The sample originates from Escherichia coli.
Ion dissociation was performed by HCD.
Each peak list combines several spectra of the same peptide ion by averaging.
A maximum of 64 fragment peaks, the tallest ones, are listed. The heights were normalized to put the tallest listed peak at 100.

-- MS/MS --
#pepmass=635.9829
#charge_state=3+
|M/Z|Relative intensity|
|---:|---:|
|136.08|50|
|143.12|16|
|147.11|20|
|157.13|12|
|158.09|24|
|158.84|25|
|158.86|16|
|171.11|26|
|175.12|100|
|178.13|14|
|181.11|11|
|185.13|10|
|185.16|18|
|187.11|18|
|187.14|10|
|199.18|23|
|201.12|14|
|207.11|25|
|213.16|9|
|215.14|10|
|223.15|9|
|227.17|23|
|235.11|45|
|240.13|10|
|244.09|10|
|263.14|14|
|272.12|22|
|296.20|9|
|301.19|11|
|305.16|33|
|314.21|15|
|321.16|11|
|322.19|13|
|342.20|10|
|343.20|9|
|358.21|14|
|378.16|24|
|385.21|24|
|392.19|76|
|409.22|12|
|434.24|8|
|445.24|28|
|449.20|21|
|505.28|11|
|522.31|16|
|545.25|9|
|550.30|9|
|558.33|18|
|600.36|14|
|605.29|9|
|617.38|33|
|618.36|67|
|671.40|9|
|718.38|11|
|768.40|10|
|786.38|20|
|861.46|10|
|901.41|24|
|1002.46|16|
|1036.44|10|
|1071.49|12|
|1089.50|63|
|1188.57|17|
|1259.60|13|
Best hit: LGVDVYAVSTDT(+15.99)HFTHK
Reliability: 0.99
Runners-up: none
Mods: oxidation on T12; Formula: C85H128N22O28; Calculated mass: 1904.9268 Da; Matched intensity: 30%; Bond coverage: 9 of 16; Source protein: Alkyl hydroperoxide reductase C (ahpC, P0AE08)
Assigned peaks: [(147.11, "y1"), (786.38, "y6"), (901.41, "y7"), (1002.46, "y8"), (1089.50, "y9"), (545.25, "y9++"), (1188.57, "y10"), (1259.60, "y11"), (171.11, "b2"), (385.21, "b4"), (718.38, "b7"), (1071.49, "y9-H2O"), (143.12, "a2"), (272.12, "internal GVD"), (378.16, "internal DVY"), (449.20, "internal DVYA"), (136.08, "Y immonium")]